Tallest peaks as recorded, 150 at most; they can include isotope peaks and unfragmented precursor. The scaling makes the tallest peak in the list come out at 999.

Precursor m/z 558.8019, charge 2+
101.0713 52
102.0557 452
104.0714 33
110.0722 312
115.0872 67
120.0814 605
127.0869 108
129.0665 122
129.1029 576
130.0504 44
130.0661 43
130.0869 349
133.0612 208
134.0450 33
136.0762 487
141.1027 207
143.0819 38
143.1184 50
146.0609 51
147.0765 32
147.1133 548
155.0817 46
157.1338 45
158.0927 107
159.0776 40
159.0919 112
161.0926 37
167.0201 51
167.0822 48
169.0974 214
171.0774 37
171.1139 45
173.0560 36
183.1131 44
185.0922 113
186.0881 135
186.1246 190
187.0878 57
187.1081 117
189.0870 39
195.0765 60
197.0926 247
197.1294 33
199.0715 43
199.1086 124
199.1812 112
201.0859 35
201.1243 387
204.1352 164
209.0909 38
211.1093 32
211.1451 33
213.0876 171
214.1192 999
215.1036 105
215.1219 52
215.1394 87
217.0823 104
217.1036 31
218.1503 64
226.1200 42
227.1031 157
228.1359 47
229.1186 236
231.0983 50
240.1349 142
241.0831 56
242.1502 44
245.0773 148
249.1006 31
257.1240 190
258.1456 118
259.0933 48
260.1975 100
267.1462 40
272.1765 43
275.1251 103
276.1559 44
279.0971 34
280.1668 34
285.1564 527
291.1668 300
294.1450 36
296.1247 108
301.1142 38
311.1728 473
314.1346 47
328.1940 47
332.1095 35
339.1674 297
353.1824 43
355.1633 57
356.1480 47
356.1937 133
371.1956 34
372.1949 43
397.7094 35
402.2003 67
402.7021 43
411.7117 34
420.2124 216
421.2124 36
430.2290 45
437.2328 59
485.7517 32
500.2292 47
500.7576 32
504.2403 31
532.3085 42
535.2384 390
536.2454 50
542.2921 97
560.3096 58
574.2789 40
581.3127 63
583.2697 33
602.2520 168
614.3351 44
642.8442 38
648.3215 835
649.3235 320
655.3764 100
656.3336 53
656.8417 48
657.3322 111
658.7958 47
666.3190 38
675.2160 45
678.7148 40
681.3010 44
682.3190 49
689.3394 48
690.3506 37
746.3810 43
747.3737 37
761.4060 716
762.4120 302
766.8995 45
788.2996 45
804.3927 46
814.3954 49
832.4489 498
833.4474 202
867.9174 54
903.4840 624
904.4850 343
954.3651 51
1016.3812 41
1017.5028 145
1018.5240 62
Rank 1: VNAAILDESGK
Probability: 99%
PTMs: none
Chemical formula: C47H81N13O18
Precursor error: +6.3 ppm
Explained intensity: 57%
Protein: Protein disulfide-isomerase A4 (PDIA4, P13667)
Taxon: Homo sapiens
Measured neutral mass: 1115.589 Da
Order not fixed by the main ion series: V1-N2
Matched peaks: 102.0557 (imm E), 115.0872 (int. AA-CO), 129.1029 (y1-H2O), 130.0869 (y1-NH3), 143.0819 (int. AA), 147.1133 (y1), 158.0927 (int. NA-CO), 186.0881 (int. NA), 186.1246 (a2), 187.1081 (y2-NH3), 189.0870 (int. ES-CO), 197.0926 (b2-NH3), 199.0715 (int. ES-H2O), 201.1243 (int. LD-CO), 204.1352 (y2), 214.1192 (b2), 215.1219 (b2 isotope), 217.0823 (int. ES), 229.1186 (int. LD), 245.0773 (int. DE), 257.1240 (int. NAA), 267.1462 (b3-H2O), 285.1564 (b3), 291.1668 (y3), 332.1095 (int. DES), 339.1674 (b4-NH3), 356.1937 (b4), 402.2003 (y4-H2O), 420.2124 (y4), 421.2124 (y4 isotope), 500.7576 (y10-NH3++), 535.2384 (y5), 536.2454 (y5 isotope), 648.3215 (y6), 649.3235 (y6 isotope), 761.4060 (y7), 762.4120 (y7 isotope), 832.4489 (y8), 833.4474 (y8 isotope), 903.4840 (y9), 904.4850 (y9 isotope)

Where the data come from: Biological source: Homo sapiens. Sample conditions: method: Q Exactive, LC-MS/MS. Fragmentation was carried out by HCD.